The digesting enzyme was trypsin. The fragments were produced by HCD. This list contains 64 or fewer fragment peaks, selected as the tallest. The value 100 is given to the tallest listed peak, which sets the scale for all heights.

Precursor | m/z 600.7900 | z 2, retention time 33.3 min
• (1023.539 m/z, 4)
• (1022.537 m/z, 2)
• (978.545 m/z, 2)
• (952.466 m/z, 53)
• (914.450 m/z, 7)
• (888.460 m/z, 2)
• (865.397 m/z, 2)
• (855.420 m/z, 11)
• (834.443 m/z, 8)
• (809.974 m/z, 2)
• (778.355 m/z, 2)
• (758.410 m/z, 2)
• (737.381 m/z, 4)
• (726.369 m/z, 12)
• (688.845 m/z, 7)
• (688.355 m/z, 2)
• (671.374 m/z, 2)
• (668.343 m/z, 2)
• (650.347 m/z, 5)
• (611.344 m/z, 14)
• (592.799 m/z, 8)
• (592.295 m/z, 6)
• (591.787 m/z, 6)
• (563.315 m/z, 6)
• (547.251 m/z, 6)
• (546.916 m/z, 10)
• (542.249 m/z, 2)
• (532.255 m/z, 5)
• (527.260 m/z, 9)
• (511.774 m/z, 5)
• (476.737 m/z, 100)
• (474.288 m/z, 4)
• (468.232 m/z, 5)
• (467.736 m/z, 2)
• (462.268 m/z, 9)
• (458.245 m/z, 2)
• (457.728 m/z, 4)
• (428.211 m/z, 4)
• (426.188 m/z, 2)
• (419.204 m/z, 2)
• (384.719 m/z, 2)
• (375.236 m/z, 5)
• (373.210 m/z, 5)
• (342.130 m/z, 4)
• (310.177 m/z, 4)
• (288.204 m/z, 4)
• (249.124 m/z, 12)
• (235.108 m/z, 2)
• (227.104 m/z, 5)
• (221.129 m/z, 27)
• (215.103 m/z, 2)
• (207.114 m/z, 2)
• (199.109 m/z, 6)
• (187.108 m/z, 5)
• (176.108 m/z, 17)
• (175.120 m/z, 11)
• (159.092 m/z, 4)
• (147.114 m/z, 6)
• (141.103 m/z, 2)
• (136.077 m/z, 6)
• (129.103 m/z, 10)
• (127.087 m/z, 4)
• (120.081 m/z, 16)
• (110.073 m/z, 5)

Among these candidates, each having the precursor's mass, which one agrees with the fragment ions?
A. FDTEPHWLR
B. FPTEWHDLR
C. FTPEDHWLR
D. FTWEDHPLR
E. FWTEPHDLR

Option: C; peptide: FTPEDHWLR.

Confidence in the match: 90%
Annotation: {"imm. H": 110.073, "imm. F": 120.081, "imm. W": 159.092, "y1": 175.120, "int TP": 199.109, "a2": 221.129, "int PE": 227.104, "b2": 249.124, "y2": 288.204, "int PED": 342.130, "y6-H2O 2+": 419.204, "y6 2+": 428.211, "y7-H2O 2+": 467.736, "y3": 474.288, "y7 2+": 476.737, "y8 2+": 527.260, "prec-H2O 2+": 591.787, "y4": 611.344, "y5": 726.369, "int PEDHWL": 778.355, "y6": 855.420, "y7": 952.466}